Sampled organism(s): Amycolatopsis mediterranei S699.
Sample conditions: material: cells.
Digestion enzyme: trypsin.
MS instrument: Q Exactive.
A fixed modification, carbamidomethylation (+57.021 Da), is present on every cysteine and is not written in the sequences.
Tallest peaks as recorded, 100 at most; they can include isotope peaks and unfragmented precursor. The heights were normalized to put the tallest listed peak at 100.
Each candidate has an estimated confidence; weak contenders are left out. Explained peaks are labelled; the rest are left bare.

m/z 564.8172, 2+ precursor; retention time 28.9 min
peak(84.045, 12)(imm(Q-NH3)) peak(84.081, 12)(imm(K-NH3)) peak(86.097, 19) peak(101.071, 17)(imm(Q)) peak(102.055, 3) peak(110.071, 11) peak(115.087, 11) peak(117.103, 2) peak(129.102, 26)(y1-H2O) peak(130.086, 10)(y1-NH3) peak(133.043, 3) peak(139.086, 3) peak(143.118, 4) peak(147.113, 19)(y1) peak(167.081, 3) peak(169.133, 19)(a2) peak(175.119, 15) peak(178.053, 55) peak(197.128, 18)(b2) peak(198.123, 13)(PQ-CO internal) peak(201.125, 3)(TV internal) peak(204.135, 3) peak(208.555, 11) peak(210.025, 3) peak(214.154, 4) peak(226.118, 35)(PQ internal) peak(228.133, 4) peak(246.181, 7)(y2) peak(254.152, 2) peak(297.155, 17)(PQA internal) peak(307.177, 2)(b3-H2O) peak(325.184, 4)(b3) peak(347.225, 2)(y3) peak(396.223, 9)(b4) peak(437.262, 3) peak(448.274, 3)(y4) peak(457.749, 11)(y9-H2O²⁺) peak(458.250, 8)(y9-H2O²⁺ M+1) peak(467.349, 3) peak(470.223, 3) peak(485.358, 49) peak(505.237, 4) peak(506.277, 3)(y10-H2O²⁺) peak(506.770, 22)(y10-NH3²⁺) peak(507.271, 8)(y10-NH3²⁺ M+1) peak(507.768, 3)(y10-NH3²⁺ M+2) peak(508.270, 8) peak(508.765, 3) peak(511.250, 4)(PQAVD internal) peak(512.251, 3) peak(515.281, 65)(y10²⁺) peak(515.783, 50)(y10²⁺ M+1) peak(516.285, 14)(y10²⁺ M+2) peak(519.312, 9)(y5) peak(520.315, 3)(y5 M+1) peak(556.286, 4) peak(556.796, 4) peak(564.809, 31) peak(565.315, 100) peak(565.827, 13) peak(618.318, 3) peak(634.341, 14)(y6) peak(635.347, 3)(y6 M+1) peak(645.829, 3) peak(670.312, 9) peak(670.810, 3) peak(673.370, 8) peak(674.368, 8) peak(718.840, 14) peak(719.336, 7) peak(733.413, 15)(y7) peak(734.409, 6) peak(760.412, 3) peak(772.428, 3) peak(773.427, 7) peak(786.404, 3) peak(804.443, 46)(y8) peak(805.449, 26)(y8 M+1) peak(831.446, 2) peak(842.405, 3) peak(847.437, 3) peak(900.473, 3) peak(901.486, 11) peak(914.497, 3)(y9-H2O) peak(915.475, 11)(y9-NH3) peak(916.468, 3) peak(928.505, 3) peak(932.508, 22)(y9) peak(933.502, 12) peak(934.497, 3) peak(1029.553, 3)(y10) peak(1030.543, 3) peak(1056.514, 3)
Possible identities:
- VPQAVDATTVK [99%]
Chemical formula: C49H85N13O17
Precursor mass error: +1.1 ppm
Share of listed intensity explained: 53%
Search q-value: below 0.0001
From protein: Acetolactate synthase I/II/III large subunit (RAM_40515, A0A9R0P5G3)
Precursor neutral mass: 1127.620 Da
Residues the ladder does not order: none